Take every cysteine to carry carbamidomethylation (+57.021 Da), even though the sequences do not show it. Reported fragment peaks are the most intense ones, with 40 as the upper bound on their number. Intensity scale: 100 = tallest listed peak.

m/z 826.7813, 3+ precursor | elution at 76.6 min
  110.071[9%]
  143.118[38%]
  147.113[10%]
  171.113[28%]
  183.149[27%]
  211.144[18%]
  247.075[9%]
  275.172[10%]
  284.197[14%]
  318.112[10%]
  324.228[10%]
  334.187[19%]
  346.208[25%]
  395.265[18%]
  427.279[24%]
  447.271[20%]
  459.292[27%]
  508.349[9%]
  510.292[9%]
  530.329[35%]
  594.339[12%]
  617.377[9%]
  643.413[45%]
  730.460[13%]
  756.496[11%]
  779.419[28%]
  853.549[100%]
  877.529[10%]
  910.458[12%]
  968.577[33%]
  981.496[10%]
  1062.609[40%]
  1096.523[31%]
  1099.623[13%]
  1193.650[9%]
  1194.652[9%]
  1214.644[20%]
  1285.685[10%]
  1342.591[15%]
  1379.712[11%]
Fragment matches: 110.07 imm. H, 143.12 a2+, 147.11 y1+, 171.11 b2+, 183.15 int(IP-CO), 211.14 int(IP), 247.08 int(DM), 275.17 y2+, 284.20 b3+, 318.11 int(MAD), 324.23 int(IIP), 334.19 int(PVH), 346.21 y3+, 395.27 int(PILA), 427.28 y8++, 447.27 int(IPVH), 459.29 y4+, 508.35 int(PILAL), 530.33 y5+, 594.34 int(PVHIF), 617.38 b6+, 643.41 y6+, 730.46 b7+, 756.50 y7+, 853.55 y8+, 877.53 b8+, 968.58 y9+, 1062.61 b10+, 1099.62 y10+, 1193.65 b11+, 1194.65 b11+ isotope, 1214.64 y11+, 1285.69 y12+, 1379.71 b13+
Putative peptide: GIIPVHIFGQMADMDPILALAQK
P(correct): 0.99
PTMs: none
Elemental formula: C113H184N28O30S2
Monoisotopic mass: 2477.3175 Da
Mass error: +1.9 ppm
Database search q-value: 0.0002
Order taken from the database: G1-I2, P4-H6, G9-Q10

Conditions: The enzyme used for digestion was trypsin. Data were collected with HCD fragmentation on Orbitrap Exploris 480.